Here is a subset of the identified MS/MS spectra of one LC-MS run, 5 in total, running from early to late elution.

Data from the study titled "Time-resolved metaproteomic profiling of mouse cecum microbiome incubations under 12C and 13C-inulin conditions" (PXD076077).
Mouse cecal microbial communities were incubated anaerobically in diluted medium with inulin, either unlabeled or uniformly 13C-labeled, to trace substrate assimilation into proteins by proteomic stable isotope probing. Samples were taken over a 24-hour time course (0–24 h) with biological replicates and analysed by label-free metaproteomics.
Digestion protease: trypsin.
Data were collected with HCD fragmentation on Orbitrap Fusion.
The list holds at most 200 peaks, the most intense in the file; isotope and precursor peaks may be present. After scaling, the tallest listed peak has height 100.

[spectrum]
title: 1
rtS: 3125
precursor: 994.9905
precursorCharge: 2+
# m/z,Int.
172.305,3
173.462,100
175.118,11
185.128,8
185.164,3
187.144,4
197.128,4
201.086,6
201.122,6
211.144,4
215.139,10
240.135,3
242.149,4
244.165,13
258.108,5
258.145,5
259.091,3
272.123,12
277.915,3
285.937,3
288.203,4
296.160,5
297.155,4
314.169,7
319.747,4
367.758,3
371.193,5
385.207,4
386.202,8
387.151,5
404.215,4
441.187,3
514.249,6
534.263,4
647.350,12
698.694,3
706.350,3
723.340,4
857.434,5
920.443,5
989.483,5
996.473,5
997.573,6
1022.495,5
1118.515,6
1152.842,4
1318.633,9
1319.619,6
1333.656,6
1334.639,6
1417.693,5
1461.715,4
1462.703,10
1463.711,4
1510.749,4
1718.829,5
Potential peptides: {"IAEGEAVSIEDEDLIEQK isolated at M+1": "90%"}
PTMs: none
Theoretical neutral mass: 1986.9633 Da
Labelled peaks: 185.128 b2, 258.145 y2-NH3, 296.160 b3-H2O, 314.169 b3, 371.193 b4, 386.202 y3-H2O, 404.215 y3, 857.434 y7-NH3, 989.483 y8, 1118.515 y9, 1318.633 y11, 1417.693 y12

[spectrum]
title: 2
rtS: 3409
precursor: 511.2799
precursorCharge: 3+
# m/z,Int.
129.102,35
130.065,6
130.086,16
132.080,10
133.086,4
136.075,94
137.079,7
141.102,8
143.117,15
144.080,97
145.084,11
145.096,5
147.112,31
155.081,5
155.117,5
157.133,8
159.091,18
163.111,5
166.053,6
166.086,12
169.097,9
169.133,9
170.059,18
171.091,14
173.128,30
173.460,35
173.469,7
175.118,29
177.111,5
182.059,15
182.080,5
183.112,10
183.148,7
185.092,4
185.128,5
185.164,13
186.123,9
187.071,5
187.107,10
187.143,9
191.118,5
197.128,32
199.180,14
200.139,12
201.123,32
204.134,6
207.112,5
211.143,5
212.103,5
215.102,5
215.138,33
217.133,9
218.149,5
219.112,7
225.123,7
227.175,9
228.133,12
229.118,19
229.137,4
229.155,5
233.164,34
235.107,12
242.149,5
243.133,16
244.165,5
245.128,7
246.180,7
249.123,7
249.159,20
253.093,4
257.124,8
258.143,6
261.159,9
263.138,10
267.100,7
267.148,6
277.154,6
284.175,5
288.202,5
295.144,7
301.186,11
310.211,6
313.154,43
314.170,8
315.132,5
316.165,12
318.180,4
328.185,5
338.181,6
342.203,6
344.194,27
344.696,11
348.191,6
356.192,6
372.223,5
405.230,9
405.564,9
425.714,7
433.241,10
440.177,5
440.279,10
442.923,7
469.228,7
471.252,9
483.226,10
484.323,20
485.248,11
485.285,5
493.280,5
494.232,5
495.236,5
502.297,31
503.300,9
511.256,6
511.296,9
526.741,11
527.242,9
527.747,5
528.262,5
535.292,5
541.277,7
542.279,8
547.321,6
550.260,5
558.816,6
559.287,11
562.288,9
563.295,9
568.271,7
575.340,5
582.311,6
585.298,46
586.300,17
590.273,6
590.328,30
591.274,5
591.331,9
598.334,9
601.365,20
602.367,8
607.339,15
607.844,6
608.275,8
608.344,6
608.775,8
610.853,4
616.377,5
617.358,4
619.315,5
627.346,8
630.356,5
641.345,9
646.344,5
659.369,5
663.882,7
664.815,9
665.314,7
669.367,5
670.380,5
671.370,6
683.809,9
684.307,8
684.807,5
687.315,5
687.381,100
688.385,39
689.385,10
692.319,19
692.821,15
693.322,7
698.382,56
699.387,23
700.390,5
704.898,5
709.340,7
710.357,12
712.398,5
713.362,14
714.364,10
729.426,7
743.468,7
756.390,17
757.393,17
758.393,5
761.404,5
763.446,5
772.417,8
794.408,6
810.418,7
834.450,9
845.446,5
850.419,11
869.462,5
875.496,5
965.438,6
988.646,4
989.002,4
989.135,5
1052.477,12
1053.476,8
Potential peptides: {"KN(+0.98)GGLNIFPPFAQK": "85%", "another sequence or form": "15%"}
PTMs: deamidation on N2
Theoretical neutral mass: 1530.8195 Da
Labelled peaks: 129.102 y1-H2O, 130.086 y1-NH3, 147.112 y1, 258.143 y2-NH3, 344.194 y6²⁺, 344.696 y6²⁺+i, 471.252 b5, 493.280 y4, 568.271 b6-NH3, 585.298 b6, 586.300 b6+i, 590.328 y5, 591.331 y5+i, 687.381 y6, 688.385 y6+i, 689.385 y6+2i, 698.382 b7, 699.387 b7+i, 700.390 b7+2i, 834.450 y7, 845.446 b8

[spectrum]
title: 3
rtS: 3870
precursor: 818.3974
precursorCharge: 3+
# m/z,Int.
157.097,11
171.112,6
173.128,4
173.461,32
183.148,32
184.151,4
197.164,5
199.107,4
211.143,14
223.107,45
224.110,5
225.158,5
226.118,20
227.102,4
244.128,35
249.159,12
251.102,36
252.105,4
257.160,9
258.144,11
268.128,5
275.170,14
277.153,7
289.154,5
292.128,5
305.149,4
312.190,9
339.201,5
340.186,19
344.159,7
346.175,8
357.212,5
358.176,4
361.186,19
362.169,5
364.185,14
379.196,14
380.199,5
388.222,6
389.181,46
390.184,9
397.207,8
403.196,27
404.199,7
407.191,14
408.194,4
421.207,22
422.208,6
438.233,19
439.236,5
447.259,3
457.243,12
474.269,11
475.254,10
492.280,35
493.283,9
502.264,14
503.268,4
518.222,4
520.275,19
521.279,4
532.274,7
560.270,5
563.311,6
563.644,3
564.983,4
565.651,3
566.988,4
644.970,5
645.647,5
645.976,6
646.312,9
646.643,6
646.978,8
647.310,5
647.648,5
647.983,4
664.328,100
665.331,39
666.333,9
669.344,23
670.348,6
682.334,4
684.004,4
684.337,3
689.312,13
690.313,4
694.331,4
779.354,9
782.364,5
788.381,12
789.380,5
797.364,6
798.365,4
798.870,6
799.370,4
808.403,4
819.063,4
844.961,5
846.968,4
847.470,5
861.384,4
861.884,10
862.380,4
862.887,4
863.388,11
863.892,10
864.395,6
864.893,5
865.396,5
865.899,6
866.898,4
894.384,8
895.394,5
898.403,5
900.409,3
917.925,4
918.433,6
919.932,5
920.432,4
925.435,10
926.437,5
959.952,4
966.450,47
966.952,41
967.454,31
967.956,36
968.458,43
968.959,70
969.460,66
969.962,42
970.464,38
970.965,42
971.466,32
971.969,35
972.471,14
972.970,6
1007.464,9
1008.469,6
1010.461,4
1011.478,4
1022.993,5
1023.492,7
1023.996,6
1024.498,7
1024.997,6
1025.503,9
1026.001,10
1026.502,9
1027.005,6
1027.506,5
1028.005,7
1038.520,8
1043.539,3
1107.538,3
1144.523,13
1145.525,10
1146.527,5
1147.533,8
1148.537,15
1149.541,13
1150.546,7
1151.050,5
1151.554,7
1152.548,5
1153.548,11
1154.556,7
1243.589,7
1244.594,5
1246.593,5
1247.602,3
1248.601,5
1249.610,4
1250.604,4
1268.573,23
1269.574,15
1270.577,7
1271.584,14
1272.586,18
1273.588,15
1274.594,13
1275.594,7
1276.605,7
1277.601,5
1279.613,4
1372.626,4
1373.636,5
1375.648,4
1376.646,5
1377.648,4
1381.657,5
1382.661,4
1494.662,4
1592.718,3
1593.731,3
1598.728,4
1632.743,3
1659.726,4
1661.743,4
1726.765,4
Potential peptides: {"GVSYLPIEGYEVHLDDPEYQK isolated at M+2": "99%"}
PTMs: none
Theoretical neutral mass: 2450.1642 Da
Labelled peaks: 157.097 b2, 226.118 b3-H2O, 244.128 b3, 257.160 y2-H2O, 258.144 y2-NH3, 275.170 y2, 340.186 internal PIE, 346.175 internal SYL-H2O, 364.185 internal SYL, 379.196 a4, 380.199 a4+i, 389.181 b4-H2O, 390.184 b4-H2O+i, 397.207 internal PIEG, 407.191 b4, 408.194 b4+i, 421.207 y3-NH3, 422.208 y3-NH3+i, 438.233 y3, 439.236 y3+i, 492.280 a5, 493.283 a5+i, 502.264 b5-H2O, 503.268 b5-H2O+i, 518.222 internal PEYQ, 520.275 b5, 521.279 b5+i, 560.270 internal PIEGY, 646.312 y5-H2O, 647.310 y5-H2O+i, 664.328 y5, 665.331 y5+i, 666.333 y5+2i, 689.312 internal PIEGYE, 690.313 internal PIEGYE+i, 779.354 y6, 861.384 y14²⁺, 861.884 y14²⁺+i, 862.380 y14²⁺+2i, 862.887 y14²⁺+3i, 894.384 y7, 895.394 y7+i, 917.925 y15²⁺, 918.433 y15²⁺+i, 966.450 y16²⁺, 966.952 y16²⁺+i, 967.454 y16²⁺+2i, 967.956 y16²⁺+3i, 1007.464 y8, 1008.469 y8+i, 1022.993 y17²⁺, 1023.492 y17²⁺+i, 1023.996 y17²⁺+2i, 1024.498 y17²⁺+3i, 1144.523 y9, 1145.525 y9+i, 1146.527 y9+2i, 1243.589 y10, 1244.594 y10+i, 1372.626 y11, 1373.636 y11+i, 1592.718 y13, 1593.731 y13+i

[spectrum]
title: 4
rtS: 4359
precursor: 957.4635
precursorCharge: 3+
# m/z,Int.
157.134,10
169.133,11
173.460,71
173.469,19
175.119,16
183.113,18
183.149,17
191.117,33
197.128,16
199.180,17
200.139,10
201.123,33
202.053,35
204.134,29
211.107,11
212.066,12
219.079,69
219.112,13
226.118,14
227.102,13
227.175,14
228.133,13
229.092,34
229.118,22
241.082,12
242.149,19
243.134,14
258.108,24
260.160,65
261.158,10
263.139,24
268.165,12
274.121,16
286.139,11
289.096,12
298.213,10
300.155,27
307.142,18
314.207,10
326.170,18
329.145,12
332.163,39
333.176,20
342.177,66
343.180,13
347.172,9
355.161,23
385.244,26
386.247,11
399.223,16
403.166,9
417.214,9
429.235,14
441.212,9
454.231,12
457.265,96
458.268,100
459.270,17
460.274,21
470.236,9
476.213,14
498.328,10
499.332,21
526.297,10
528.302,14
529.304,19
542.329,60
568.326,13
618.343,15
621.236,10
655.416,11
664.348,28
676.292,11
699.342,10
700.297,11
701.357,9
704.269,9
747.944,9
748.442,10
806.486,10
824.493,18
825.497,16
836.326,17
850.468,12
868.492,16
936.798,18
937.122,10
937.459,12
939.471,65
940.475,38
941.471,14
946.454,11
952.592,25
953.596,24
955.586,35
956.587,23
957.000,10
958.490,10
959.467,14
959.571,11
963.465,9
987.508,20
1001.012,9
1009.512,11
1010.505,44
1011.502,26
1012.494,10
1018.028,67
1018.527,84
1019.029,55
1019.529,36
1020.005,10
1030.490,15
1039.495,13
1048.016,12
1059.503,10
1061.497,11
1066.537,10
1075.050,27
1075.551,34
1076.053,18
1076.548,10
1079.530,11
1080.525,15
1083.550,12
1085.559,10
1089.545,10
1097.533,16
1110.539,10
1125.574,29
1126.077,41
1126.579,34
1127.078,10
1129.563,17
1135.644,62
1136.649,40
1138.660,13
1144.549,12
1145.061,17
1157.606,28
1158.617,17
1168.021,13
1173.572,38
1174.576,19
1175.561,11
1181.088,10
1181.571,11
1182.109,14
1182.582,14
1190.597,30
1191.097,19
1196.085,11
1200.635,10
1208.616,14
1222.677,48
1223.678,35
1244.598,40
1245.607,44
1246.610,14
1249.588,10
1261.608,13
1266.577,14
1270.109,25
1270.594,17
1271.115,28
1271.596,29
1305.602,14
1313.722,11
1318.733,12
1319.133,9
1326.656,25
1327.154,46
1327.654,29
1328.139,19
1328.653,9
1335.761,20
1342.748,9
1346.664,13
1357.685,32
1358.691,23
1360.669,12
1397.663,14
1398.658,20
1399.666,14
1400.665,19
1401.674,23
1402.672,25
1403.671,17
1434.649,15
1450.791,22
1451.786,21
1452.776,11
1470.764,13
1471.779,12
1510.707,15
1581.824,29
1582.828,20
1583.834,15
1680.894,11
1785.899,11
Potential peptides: {"AM(+15.99)LC(+57.02)ETNPQEVMDLSPVAHLATIEGK": "99%"}
PTMs: oxidation on M2 and carbamidomethylation on C4
Theoretical neutral mass: 2869.3660 Da
Termini: one end was not made by the enzyme
Labelled peaks: 204.134 y2, 219.079 b2, 268.165 b3-CH4SO, 300.155 internal IEG, 332.163 b3, 333.176 y3, 355.161 internal PQE, 403.166 internal LC(+57.02)E, 429.235 y4-NH3, 454.231 internal PQEV, 568.326 y11²⁺, 618.343 y6, 621.236 b5, 700.297 internal PQEVMD, 704.269 b6-H2O, 836.326 b7, 850.468 y8-H2O, 868.492 y8, 1009.512 y19-NH3²⁺, 1018.028 y19²⁺, 1018.527 y19²⁺+i, 1019.029 y19²⁺+2i, 1019.529 y19²⁺+3i, 1066.537 y20-NH3²⁺, 1075.050 y20²⁺, 1075.551 y20²⁺+i, 1076.053 y20²⁺+2i, 1076.548 y20²⁺+3i, 1125.574 y21²⁺, 1126.077 y21²⁺+i, 1126.579 y21²⁺+2i, 1127.078 y21²⁺+3i, 1135.644 y11, 1136.649 y11+i, 1181.088 y22-H2O²⁺, 1181.571 y22-NH3²⁺, 1222.677 y12, 1223.678 y12+i, 1270.109 y23²⁺, 1318.733 y13-NH3, 1326.656 y24²⁺, 1327.154 y24²⁺+i, 1327.654 y24²⁺+2i, 1335.761 y13, 1450.791 y14, 1451.786 y14+i, 1581.824 y15, 1582.828 y15+i, 1583.834 y15+2i, 1680.894 y16

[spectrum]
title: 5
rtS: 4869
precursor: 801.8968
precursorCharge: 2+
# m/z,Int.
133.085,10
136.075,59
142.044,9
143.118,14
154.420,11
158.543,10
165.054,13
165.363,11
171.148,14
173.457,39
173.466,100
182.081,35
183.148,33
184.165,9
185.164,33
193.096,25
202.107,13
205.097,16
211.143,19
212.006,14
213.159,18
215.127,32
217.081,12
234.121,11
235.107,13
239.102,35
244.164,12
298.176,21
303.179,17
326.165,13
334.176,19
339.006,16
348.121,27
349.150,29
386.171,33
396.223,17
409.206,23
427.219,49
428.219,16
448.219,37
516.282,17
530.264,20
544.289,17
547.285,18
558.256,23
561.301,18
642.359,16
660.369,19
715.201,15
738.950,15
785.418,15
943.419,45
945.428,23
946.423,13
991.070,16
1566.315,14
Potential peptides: {"VINSFVPLSEMFGY": "90%"}
PTMs: none
Theoretical neutral mass: 1601.7800 Da
Termini: one end was not made by the enzyme
Labelled peaks: 136.075 imm Y, 182.081 y1, 185.164 a2, 213.159 b2, 239.102 y2, 298.176 internal PLS, 334.176 internal SFV, 348.121 internal SEM, 349.150 internal NSF, 386.171 y3, 396.223 b4-H2O, 427.219 internal PLSE, 428.219 internal PLSE+i, 448.219 internal NSFV, 558.256 internal PLSEM, 561.301 b5, 642.359 b6-H2O, 660.369 b6, 943.419 y8